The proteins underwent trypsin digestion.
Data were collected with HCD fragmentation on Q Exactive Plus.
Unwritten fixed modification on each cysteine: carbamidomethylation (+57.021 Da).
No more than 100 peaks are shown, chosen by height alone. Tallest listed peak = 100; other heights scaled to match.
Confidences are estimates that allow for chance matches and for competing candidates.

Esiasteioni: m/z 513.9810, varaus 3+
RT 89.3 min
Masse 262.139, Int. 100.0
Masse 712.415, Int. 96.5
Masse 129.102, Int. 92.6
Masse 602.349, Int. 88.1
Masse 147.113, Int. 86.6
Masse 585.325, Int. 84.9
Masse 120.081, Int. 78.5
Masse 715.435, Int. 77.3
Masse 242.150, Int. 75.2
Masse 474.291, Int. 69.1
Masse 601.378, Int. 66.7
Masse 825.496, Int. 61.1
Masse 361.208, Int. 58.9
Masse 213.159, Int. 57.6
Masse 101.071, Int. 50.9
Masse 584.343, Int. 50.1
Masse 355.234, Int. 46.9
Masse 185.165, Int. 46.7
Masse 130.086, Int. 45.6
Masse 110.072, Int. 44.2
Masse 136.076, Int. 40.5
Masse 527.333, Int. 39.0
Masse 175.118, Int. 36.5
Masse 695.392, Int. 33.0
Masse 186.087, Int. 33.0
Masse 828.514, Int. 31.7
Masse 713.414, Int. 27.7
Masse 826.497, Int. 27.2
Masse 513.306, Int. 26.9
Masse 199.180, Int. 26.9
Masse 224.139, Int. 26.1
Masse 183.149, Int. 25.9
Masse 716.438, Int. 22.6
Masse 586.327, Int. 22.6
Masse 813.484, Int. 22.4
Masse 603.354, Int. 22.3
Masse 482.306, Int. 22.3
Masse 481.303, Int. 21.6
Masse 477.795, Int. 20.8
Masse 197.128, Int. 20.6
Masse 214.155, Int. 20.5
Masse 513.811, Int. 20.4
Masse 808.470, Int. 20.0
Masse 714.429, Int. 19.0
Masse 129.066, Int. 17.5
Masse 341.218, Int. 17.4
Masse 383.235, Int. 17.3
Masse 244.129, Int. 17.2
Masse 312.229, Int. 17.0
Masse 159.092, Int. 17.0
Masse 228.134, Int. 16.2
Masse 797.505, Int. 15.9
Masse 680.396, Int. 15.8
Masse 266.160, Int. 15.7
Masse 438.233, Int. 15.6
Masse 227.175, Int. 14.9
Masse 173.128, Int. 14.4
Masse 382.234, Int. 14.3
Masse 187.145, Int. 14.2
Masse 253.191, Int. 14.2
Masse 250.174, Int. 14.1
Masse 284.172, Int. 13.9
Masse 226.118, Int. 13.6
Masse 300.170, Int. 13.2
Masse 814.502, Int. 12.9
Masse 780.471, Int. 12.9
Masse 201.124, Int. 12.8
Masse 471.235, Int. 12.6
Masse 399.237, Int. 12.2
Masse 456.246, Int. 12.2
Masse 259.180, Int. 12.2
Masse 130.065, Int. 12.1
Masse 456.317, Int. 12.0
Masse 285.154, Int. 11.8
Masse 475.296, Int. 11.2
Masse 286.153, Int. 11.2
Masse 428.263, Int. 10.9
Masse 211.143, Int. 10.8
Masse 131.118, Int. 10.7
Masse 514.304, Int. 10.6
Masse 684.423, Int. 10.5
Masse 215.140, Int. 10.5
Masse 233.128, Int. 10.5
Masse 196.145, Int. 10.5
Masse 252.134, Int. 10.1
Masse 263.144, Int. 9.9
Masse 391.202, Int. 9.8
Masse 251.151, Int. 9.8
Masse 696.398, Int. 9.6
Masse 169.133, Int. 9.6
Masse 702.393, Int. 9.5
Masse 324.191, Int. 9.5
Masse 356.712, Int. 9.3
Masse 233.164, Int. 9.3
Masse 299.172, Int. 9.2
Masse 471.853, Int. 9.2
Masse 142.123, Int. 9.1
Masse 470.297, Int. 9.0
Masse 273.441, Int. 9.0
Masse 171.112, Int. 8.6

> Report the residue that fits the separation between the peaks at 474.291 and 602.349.
Spacing 128.058 -> glutamine (Q), residue mass 128.059.

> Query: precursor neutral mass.
A neutral mass of 1538.921 Da follows from (m/z − 1.00728) × 3.

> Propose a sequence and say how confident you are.
KLWVGQLLQLVDK, firm

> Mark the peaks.
101.071: imm(Q)
129.102: y(1)-H2O
130.086: y(1)-NH3
147.113: y(1)
159.092: imm(W)
244.129: y(2)-H2O
262.139: y(2)
263.144: y(2) M+1
285.154: internal VGQ
299.172: internal GQL
341.218: internal QLV
355.234: internal QLL
356.712: b(6)^2
361.208: y(3)
399.237: internal LWV
428.263: b(3)
456.246: internal QLVD
471.235: internal WVGQ
474.291: y(4)
475.296: y(4) M+1
527.333: b(4)
584.343: y(5)-H2O
585.325: y(5)-NH3
586.327: y(5)-NH3 M+1
602.349: y(5)
603.354: y(5) M+1
695.392: b(6)-NH3
696.398: b(6)-NH3 M+1
712.415: b(6)
713.414: b(6) M+1
715.435: y(6)
716.438: y(6) M+1
797.505: a(7)
808.470: b(7)-NH3
825.496: b(7)
826.497: b(7) M+1
828.514: y(7)